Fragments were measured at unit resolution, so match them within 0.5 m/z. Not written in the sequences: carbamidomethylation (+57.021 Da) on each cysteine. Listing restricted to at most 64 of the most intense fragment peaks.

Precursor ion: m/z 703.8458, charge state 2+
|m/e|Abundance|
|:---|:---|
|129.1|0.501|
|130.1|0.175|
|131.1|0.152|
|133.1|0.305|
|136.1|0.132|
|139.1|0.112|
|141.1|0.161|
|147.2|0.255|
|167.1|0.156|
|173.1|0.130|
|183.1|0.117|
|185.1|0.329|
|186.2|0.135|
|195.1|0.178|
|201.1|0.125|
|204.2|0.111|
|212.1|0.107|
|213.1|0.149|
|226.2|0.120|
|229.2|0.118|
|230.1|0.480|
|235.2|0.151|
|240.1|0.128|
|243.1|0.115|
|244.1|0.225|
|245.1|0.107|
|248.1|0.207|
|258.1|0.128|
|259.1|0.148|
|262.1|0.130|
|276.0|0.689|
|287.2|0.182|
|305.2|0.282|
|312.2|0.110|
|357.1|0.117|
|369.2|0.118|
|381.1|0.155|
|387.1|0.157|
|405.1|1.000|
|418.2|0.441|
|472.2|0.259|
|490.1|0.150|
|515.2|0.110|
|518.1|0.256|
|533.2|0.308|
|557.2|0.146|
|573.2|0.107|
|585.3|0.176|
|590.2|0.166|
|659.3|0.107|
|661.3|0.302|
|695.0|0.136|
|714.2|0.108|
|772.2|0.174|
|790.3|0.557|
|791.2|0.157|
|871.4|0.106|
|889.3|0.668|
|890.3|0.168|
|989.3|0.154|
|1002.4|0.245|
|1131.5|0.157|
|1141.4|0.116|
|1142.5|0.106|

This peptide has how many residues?
Peptide length = 12 residues.

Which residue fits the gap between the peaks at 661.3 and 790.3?
The observed gap, 129.0, agrees with the residue mass of glutamate (E), 129.0.

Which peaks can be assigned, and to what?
{"y1 +K": 147.2, "y2 +T": 248.1, "y3 +G": 305.2, "y4 +I": 418.2, "y5 +D": 533.2, "y6 +K": 661.3, "y7 +E": 790.3, "y8 +V": 889.3, "y9 +I": 1002.4, "y10 +E": 1131.5, "b2 +CD": 276.0, "b3 +E": 405.1, "b4 +I": 518.1, "b8": 989.3, "y1-18": 129.1, "y2-18": 230.1, "y5-18": 515.2, "y8-18": 871.4, "b3-18": 387.1, "b10-18": 1141.4, "a1": 133.1, "a4": 490.1, "p-18^2": 695.0, "y7 13C": 791.2, "y8 13C": 890.3}

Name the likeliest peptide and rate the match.
CDEIVEKDIGTK - high

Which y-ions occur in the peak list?
y1, y2, y3, y4, y5, y6, y7, y8, y9 and y10.

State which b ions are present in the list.
b2, b3, b4 and b8.

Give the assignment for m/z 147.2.
m/z 147.2 corresponds to y1, i.e. the last residue (K), charge 1+.